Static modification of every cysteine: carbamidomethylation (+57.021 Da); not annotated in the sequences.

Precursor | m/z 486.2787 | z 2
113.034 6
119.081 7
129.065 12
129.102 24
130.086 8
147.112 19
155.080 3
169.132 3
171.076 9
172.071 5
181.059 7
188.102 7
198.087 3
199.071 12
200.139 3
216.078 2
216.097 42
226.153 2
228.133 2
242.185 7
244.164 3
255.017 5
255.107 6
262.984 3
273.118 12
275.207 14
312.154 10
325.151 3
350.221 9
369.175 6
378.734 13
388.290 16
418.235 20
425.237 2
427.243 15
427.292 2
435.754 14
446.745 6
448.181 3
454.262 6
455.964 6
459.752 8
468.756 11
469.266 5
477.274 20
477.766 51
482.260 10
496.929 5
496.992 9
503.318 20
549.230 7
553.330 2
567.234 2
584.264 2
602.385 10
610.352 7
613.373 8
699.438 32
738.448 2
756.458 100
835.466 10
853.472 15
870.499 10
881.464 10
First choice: TNGPVDLKK (0.99)
Mods: none
Molecular formula: C42H74N12O14
Mass error: -2.0 ppm
Bonds covered: 8 of 8
Source protein: Caspase-3 (CASP3, P42574)
Location: 130-138
Protein's organism: Homo sapiens
Measured neutral mass: 970.543 Da
Order not shown by the fragments: none
Fragment assignments:
113.034 6 ?
119.081 7 ?
129.065 12 ?
129.102 24 y1-H2O
130.086 8 y1-NH3
147.112 19 y1
155.080 3 internal GP
169.132 3 ?
171.076 9 ?
172.071 5 internal NG
181.059 7 ?
188.102 7 a2
198.087 3 b2-H2O
199.071 12 b2-NH3
200.139 3 ?
216.078 2 ?
216.097 42 b2
226.153 2 ?
228.133 2 ?
242.185 7 internal LK
244.164 3 ?
255.017 5 ?
255.107 6 b3-H2O
262.984 3 ?
273.118 12 b3
275.207 14 y2
312.154 10 internal PVD
325.151 3 ?
350.221 9 y6++
369.175 6 internal GPVD
378.734 13 y7++
388.290 16 y3
418.235 20 ?
425.237 2 internal PVDL
427.243 15 y8-NH3++
427.292 2 ?
435.754 14 y8++
446.745 6 ?
448.181 3 ?
454.262 6 ?
455.964 6 ?
459.752 8 ?
468.756 11 ?
469.266 5 ?
477.274 20 parent-H2O++
477.766 51 parent-NH3++
482.260 10 ?
496.929 5 ?
496.992 9 ?
503.318 20 y4
549.230 7 ?
553.330 2 internal PVDLK
567.234 2 b6-NH3
584.264 2 b6
602.385 10 y5
610.352 7 ?
613.373 8 ?
699.438 32 y6
738.448 2 y7-H2O
756.458 100 y7
835.466 10 ?
853.472 15 y8-NH3
870.499 10 y8
881.464 10 ?

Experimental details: Source organism: Homo sapiens. Fragmentation was carried out by HCD.